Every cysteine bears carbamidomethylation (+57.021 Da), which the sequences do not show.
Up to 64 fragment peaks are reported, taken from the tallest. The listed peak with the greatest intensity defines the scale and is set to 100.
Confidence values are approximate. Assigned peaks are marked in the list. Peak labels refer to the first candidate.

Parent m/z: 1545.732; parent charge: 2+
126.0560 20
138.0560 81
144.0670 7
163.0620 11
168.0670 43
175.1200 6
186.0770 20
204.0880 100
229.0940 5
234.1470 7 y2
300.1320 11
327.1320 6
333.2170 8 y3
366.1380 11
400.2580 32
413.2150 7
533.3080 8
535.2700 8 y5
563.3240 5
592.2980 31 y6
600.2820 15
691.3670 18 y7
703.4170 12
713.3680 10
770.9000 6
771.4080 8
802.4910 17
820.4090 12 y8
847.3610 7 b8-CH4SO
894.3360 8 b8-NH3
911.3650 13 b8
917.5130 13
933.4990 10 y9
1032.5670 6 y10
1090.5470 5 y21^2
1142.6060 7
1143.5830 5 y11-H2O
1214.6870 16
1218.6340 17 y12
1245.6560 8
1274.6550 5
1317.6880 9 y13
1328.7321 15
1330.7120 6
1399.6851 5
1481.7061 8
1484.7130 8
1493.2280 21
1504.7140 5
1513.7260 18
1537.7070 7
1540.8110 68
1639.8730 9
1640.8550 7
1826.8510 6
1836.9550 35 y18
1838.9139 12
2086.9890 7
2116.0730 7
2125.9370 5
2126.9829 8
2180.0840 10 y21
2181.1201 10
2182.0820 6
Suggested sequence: NDLGM[Oxidation]SNYPM[Oxidation]VPGHEVVGEVLEVGSDVSK
How sure: high
Modified residues: oxidation on M5 and oxidation on M10 | Elemental formula: C131H208N34O48S2 | Share of listed intensity explained: 22% | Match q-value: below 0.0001

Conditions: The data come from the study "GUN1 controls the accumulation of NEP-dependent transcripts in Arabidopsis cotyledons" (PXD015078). Sample organism: Arabidopsis thaliana. Experimental condition: strain: Col-0; genotype: wild type; material: seedlings (cotyledons); treatment: lincomycin; time: 6 days after sowing; extract: soluble protein fraction. Proteins were proteolysed with trypsin. The spectra were recorded on Q Exactive.